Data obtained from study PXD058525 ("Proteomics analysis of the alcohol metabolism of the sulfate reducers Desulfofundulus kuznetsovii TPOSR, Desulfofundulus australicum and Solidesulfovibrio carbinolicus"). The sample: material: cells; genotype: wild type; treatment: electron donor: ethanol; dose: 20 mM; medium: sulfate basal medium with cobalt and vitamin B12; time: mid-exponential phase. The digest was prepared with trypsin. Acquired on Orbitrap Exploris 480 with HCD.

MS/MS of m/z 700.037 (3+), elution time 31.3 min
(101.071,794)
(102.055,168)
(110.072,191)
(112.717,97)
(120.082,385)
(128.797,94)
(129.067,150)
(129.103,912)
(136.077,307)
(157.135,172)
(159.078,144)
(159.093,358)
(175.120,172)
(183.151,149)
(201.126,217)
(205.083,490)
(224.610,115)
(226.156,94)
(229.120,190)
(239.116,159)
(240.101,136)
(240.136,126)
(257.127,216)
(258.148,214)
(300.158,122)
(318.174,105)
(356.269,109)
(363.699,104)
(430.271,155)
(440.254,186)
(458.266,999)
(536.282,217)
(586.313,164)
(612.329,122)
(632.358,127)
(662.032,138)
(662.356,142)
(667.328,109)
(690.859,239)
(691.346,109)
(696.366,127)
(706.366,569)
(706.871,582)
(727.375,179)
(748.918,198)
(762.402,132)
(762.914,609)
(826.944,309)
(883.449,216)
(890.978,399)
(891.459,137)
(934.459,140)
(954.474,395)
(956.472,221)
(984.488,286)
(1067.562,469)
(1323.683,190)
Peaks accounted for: 205.083 is y2, 318.174 is y3, 258.148 is b2, 458.266 is b4, 612.329 is b6, 727.375 is b7, 984.488 is b9, 706.366 is b13++, 762.914 is b14++, 826.944 is b15++, 890.978 is b16++, 300.158 is y3-H2O, 240.136 is b2-H2O, 440.254 is b4-H2O, 1323.683 is b12-NH3, 430.271 is a4, 101.071 is immonium Q, 102.055 is immonium E, 159.093 is immonium W, 706.871 is b13++ iso1
Top hit: KETVPGDAWKLDAIQQLDA
Estimated probability: 0.99
Alternatives: none
Mods: none
Theoretical neutral mass: 2097.0742 Da
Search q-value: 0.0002
Protein match: Tim44 domain-containing protein (C3Y92_04160, A0A4P6HMY5)
Protein positions: 297-315
Neutral mass: 2097.089 Da
Residues whose order the peaks leave open: K1-E2, T3-V4, P5-G6, A8-W9, K10-A13, D18-A19